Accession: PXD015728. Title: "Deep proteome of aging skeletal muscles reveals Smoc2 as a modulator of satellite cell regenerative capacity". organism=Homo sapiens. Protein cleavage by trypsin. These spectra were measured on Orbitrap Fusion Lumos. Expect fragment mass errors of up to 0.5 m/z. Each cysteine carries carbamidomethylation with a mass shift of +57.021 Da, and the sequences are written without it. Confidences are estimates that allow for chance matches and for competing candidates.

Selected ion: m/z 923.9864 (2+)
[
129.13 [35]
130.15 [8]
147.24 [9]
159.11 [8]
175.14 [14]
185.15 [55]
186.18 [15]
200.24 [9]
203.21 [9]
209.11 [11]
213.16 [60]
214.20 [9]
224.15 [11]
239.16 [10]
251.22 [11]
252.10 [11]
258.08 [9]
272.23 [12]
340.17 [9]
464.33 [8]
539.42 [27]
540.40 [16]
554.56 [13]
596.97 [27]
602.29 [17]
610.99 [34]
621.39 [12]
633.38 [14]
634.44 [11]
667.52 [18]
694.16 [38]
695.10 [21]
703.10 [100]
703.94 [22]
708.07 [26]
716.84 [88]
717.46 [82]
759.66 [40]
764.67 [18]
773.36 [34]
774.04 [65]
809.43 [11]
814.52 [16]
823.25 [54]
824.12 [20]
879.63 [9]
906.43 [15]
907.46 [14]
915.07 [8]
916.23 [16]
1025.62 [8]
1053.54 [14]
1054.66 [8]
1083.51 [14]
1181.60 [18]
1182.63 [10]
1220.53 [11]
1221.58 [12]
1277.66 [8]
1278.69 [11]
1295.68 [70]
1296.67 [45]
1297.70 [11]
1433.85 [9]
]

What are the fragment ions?
203.21 y2 +IA
213.16 b2 +LV
621.39 b6
809.43 b8 +TS
1053.54 b10 +DE
1181.60 b11 +Q
1295.68 b12 +N
716.84 b13++ +H
773.36 b14++ +L
823.25 b15++ +V
879.63 b16++ +I
1277.66 b12-H2O
1278.69 b12-NH3
185.15 a2 or y2-H2O
906.43 b9-H2O or y8-NH3
915.07 parent-H2O++
1054.66 b10 M+1
1182.63 b11 M+1
1296.67 b12 M+1

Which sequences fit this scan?
LVLGTHTSDEQNHLVIA
Estimated confidence: 99%
Other candidates: none in contention

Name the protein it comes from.
Histone-binding protein RBBP4 (RBBP4, Q09028), residues 66 to 82.

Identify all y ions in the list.
y2.

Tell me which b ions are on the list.
b2, b6, b8, b10, b11, b12, b13, b14, b15 and b16.

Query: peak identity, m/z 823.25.
Ion b15++ is the peak at m/z 823.25: the first 15 residues (LVLGTHTSDEQNHLV), charge 2+.